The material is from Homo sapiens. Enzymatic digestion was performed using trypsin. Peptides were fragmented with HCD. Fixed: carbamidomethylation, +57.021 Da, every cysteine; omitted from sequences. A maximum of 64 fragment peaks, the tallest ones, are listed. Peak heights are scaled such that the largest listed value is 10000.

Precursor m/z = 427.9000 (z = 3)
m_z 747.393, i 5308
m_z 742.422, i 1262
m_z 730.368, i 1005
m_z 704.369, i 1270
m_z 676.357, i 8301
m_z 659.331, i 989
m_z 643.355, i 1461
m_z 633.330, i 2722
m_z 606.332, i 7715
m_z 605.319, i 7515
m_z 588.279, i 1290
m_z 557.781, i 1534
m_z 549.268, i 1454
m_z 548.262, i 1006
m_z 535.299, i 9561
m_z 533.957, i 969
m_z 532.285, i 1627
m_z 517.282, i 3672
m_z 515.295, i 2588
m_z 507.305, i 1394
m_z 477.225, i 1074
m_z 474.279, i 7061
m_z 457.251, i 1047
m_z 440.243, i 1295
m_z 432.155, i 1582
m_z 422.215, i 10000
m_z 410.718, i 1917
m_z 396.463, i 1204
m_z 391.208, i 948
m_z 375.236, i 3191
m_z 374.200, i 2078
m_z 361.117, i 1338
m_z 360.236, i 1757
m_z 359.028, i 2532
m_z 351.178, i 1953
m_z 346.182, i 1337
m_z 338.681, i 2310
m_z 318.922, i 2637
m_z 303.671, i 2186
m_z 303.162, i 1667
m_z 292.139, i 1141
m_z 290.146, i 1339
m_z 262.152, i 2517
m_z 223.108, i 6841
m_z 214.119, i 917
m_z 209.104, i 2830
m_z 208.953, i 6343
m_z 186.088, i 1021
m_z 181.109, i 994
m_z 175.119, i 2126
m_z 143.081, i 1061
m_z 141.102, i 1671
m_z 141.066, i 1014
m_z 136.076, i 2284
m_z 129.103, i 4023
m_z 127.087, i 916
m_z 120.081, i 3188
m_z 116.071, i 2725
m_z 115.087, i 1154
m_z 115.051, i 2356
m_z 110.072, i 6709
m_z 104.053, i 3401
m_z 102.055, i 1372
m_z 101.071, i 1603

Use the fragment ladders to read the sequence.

The neutral mass calculated from the precursor m/z 427.9000 and charge 3+ is 1280.678 Da.

In the y series, reading runs from the C-terminus and begins at water plus a proton (19.018):
y 360.236: +341.218 = a gap that this step does not resolve
y 474.279: +114.043 = N
y 605.319: +131.040 = M
y 676.357: +71.038 = A
y 747.393: +71.036 = A
What remains between the final y ion and the whole peptide (MH+)? 534.29 = a gap that this step does not resolve

Reading from the N-terminal end, the b series starts at a proton (1.007):
b2 209.104: +208.097 = a mass that would fit A + H
b4 351.178: +142.074 = a mass that would fit A + A
b5 422.215: +71.037 = A
b6 535.299: +113.084 = L/I
b7 606.332: +71.033 = A

Reading, N- to C-terminus: [208.097][142.074]ALAAMN[341.218] (unresolved stretches are given as masses). Read L as L or I.

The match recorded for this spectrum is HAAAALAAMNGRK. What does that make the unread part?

Gap 208.097 -> HA (208.096)
Gap 142.074 -> AA (142.074)
Gap 341.218 -> GRK (341.218)
Its calculated mass is 1280.677 Da, and the precursor gives 1280.678.

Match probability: 99%
Peak assignments: Imm-M at 104.053; Imm-H at 110.072; int. AA-CO at 115.087; y1-H2O at 129.103; int. AA at 143.081; a2 at 181.109; b2 at 209.104; int. AAA at 214.119; y5 2+ at 303.162; b7 2+ at 303.671; y6 2+ at 338.681; b4 at 351.178; y3 at 360.236; y7 2+ at 374.200; b5 at 422.215; y4-NH3 at 457.251; y4 at 474.279; a6 at 507.305; b6 at 535.299; y5 at 605.319; b7 at 606.332; y6-NH3 at 659.331; y6 at 676.357; y7-NH3 at 730.368; y7 at 747.393